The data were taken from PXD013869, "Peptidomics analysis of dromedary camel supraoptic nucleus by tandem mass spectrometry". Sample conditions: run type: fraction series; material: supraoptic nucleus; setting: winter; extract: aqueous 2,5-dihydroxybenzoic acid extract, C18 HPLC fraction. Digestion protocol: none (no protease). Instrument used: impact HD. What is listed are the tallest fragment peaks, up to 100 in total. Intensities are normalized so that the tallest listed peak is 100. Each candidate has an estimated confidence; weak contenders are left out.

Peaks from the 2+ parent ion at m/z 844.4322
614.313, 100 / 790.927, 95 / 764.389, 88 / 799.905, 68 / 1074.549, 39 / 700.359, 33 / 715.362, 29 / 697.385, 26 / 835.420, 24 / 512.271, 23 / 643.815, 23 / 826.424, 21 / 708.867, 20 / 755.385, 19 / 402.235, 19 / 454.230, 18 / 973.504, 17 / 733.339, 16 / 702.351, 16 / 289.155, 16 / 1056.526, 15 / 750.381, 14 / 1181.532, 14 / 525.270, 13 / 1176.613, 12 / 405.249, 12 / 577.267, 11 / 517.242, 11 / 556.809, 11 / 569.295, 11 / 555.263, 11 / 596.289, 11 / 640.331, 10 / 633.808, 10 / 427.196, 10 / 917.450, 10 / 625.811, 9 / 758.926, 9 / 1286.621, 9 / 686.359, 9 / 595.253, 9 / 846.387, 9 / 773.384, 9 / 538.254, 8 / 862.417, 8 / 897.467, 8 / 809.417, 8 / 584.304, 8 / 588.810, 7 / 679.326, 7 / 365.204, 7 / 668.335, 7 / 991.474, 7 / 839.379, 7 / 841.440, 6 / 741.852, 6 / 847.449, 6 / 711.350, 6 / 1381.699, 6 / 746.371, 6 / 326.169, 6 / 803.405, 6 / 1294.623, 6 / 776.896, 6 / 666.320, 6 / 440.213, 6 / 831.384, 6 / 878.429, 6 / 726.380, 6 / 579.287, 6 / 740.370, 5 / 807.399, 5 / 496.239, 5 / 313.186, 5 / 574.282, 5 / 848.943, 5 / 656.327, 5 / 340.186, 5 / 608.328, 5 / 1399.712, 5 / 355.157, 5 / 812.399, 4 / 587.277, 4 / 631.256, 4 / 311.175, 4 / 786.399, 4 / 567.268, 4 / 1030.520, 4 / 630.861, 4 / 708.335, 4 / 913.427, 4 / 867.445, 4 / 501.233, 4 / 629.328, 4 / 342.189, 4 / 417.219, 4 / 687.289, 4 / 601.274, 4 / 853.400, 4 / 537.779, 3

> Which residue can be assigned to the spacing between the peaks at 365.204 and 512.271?
A gap of 147.067 fits phenylalanine (F), residue mass 147.068.

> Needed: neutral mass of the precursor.
Computed: 1686.850 Da. Method: (m/z − 1.00728) × 2.

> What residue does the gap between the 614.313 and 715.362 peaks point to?
The difference is 101.049, which corresponds to threonine (T), residue mass 101.048.

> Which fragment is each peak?
y3 +QAA 289.16, y4 +L 402.24, y6 +PD 614.31, y7 +T 715.36, y8 +F 862.42, y9 +E 991.47, b3 +ARH 365.20, b4 +F 512.27, b5 +G 569.30, b6 +K 697.39, b7 +E 826.42, b8 +F 973.50, b9 +T 1074.55, b9++ 537.78, b11 +PD 1286.62, b11++ 643.82, b12 +L 1399.71, b12++ 700.36, b13++ +Q 764.39, b14++ +A 799.91, b7-NH3 809.42, b9-H2O 1056.53, b12-H2O 1381.70, b13-H2O++ 755.39, p-H2O++ 835.42, int. LQA 313.19, int. PDL 326.17, int. PDLQ 454.23, int. PDLQA 525.27

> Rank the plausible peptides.
ARHFGKEFTPDLQAA [confident, 99%]